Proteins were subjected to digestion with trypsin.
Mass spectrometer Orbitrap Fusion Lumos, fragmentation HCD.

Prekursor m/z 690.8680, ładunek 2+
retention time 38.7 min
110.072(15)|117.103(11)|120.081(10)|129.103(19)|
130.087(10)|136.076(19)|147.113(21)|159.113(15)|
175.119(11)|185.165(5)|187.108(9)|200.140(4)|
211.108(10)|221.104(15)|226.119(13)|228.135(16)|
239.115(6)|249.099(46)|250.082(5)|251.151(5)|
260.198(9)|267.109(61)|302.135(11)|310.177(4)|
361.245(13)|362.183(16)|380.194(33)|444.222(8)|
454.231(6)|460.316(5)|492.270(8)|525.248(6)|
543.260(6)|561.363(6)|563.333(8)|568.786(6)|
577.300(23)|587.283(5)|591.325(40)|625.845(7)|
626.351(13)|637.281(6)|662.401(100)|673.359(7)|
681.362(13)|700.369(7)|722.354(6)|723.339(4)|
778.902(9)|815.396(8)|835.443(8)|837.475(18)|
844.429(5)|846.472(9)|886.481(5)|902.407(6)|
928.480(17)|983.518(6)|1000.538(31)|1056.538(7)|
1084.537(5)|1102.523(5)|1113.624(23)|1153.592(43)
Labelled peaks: y1 +K (147.113) | y2 +Y (310.177) | y4 +NY (587.283) | y5 +L (700.369) | y6 +D (815.396) | y7 +L (928.480) | y8 +Q (1056.538) | y9 +P (1153.592) | y9 2+ (577.300) | b2 +VQ (228.135) | b6 (681.362) | y1-H2O (129.103) | y1-NH3 (130.087) | y9-NH3 2+ (568.786) | b2-NH3 (211.108) | a2 (200.140) | internal-PQLD (454.231) | imm(Y) (136.076)
Proposed peptide: VQPQLDLNYYK
Assignment confidence: 90%
Calculated monoisotopic mass: 1379.7085 Da
Share of listed intensity explained: 26%
Backbone bonds with an ion: 8 of 10
Likely interfering peptide: EHLYFETVTIK, 2+, precursor 690.36. Ions: y2 (260.198) | b2 (267.109) | y3 (361.245) | b3 (380.194) | y4 (460.316) | b4 (543.260) | y5 (561.363) | y7 (837.475) | y8 (1000.538) | y9 (1113.624)